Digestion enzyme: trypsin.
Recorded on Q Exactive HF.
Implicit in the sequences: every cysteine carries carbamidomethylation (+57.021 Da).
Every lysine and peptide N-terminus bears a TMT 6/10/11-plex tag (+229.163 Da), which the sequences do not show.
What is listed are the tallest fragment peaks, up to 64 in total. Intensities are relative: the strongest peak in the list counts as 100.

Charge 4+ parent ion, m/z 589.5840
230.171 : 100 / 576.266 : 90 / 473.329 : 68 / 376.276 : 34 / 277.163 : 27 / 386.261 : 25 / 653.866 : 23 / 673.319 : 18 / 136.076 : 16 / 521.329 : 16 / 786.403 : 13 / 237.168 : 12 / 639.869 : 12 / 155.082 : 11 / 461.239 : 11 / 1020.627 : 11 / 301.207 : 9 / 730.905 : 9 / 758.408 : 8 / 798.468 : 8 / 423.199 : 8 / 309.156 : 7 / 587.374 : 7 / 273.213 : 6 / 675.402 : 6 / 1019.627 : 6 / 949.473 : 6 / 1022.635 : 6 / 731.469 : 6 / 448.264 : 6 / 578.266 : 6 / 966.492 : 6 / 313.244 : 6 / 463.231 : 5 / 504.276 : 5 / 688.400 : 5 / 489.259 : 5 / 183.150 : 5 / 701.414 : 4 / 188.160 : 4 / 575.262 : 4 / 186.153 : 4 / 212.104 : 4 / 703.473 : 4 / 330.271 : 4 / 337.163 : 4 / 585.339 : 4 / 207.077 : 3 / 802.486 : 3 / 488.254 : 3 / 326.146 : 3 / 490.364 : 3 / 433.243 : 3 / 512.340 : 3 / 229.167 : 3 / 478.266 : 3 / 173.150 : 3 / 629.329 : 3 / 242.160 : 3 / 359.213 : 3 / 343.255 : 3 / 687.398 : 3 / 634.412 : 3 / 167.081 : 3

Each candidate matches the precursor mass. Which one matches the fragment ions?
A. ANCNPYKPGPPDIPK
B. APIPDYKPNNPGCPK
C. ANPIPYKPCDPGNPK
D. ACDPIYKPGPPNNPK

Option D.

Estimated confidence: 99%
Fragment matches:
136.076: Y immonium
155.082: internal-PG
212.104: internal-PN
230.171: cleaved tag
237.168: y2^2+
273.213: a1
301.207: b1
309.156: internal-PPN
326.146: internal-PNN
376.276: y1
423.199: internal-PPNN
433.243: a2
448.264: y6^2+
461.239: b2
463.231: internal-PGPPN
473.329: y2
512.340: internal-KPG
521.329: internal-YK
576.266: b3
587.374: y3
634.412: internal-IYK
653.866: b7^2+
673.319: b4
675.402: internal-YKPG
701.414: y4
730.905: b9^2+
731.469: internal-PIYK
758.408: a5
786.403: b5
798.468: y5
949.473: b6